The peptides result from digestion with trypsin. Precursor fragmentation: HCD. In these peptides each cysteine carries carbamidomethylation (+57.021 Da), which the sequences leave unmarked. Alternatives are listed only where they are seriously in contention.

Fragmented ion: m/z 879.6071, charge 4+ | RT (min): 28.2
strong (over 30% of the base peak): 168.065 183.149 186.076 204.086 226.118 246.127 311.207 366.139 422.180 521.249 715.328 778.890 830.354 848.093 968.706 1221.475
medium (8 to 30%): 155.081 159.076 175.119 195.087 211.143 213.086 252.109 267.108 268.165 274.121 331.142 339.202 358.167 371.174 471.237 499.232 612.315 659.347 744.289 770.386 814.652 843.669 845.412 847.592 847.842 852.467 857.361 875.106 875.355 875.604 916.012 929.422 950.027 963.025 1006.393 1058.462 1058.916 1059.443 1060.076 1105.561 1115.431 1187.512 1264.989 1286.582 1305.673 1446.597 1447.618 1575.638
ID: AGPLCLGTGCSPDNGGCEHECVEEVDGHVSCR [very high]
Modifications: only the fixed ones; Chemical formula: C137H215N45O54S5; Precursor error: -2.0 ppm; Matched intensity: 70%; Neutral mass: 3514.399 Da; Order not shown by the fragments: A1-G2, G7-T8, G9-C10, P12-H19, G27-H28, S30-C31
Ion assignments: 175.119 = y1 +R, 422.180 = y3 +SC, 521.249 = y4 +V, 715.328 = y6 +GH, 358.167 = y6++, 830.354 = y7 +D, 929.422 = y8 +V, 1058.462 = y9 +E, 1187.512 = y10 +E, 1286.582 = y11 +V, 1446.597 = y12 +C, 1575.638 = y13 +E, 1221.475 = y21++, 814.652 = y21+++, 1264.989 = y22++ +S, 843.669 = y22+++, 916.012 = y24+++ +GC, 968.706 = y26+++ +GT, 1006.393 = y27+++ +L, 847.592 = y30++++ +PLC, 226.118 = b3 +AGP, 339.202 = b4 +L, 499.232 = b5 +C, 612.315 = b6 +L, 770.386 = b8 +GT, 311.207 = a4, 471.237 = a5, 875.106 = precursor-H2O++++, 875.355 = precursor-NH3++++, 155.081 = int GP, 159.076 = int GT, 183.149 = int PL-CO, 195.087 = int GH, 211.143 = int PL, 213.086 = int PD, 246.127 = int LC-CO, 267.108 = int EH, 268.165 = int GPL, 274.121 = int LC, 331.142 = int CLG, 371.174 = int PLC, 847.842 = y30++++ 13C, 848.093 = y30++++ 13C2, 875.604 = precursor-NH3++++ 13C